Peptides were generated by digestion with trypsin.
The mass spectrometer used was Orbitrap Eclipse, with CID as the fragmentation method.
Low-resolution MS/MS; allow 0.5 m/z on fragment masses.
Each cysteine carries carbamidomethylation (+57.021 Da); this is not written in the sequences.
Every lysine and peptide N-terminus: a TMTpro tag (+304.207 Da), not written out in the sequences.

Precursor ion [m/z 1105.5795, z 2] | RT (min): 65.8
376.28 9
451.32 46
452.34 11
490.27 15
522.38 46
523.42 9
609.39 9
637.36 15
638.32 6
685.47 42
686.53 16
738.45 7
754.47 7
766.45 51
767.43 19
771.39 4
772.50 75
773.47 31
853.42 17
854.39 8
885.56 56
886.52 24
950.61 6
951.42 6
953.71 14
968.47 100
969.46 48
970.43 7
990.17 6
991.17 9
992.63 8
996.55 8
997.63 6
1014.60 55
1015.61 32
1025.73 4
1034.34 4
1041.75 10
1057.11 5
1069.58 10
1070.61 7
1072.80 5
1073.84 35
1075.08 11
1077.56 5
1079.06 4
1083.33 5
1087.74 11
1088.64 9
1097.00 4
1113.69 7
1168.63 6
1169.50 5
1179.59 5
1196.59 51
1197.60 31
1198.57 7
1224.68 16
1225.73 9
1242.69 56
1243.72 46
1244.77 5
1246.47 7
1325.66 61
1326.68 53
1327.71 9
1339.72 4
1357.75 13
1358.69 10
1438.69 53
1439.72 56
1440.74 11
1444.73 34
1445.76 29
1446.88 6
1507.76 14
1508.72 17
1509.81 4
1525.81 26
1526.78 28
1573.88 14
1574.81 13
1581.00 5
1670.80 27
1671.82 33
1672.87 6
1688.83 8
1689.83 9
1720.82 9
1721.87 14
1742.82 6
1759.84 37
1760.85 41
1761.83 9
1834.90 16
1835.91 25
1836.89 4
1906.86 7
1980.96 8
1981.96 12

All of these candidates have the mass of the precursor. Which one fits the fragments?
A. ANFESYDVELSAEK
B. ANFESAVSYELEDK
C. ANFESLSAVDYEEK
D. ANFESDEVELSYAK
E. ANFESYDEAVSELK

D

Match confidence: confident
Peak labels:
b1: 376.28
y1: 451.32
y1 iso1: 452.34
b2: 490.27
y2: 522.38
y2 iso1: 523.42
a3: 609.39
b3: 637.36
b3 iso1: 638.32
y3: 685.47
y3 iso1: 686.53
a4: 738.45
y4-H2O: 754.47
b4: 766.45
b4 iso1: 767.43
y4: 772.50
y4 iso1: 773.47
b5: 853.42
b5 iso1: 854.39
y5: 885.56
y5 iso1: 886.52
b6-H2O: 950.61
b6-NH3: 951.42
b6: 968.47
b6 iso1: 969.46
y6-H2O: 996.55
y6: 1014.60
y6 iso1: 1015.61
a7: 1069.58
y7: 1113.69
a8: 1168.63
b8-NH3: 1179.59
b8: 1196.59
b8 iso1: 1197.60
y8-H2O: 1224.68
y8: 1242.69
y8 iso1: 1243.72
b9: 1325.66
b9 iso1: 1326.68
y9-H2O: 1339.72
y9: 1357.75
y9 iso1: 1358.69
b10: 1438.69
b10 iso1: 1439.72
y10: 1444.73
y10 iso1: 1445.76
b11-H2O: 1507.76
b11-NH3: 1508.72
b11-NH3 iso1: 1509.81
b11: 1525.81
b11 iso1: 1526.78
y11: 1573.88
y11 iso1: 1574.81
b12-H2O: 1670.80
b12-NH3: 1671.82
b12-NH3 iso1: 1672.87
b12: 1688.83
b12 iso1: 1689.83
y12: 1720.82
b13-NH3: 1742.82
b13: 1759.84
b13 iso1: 1760.85
y13: 1834.90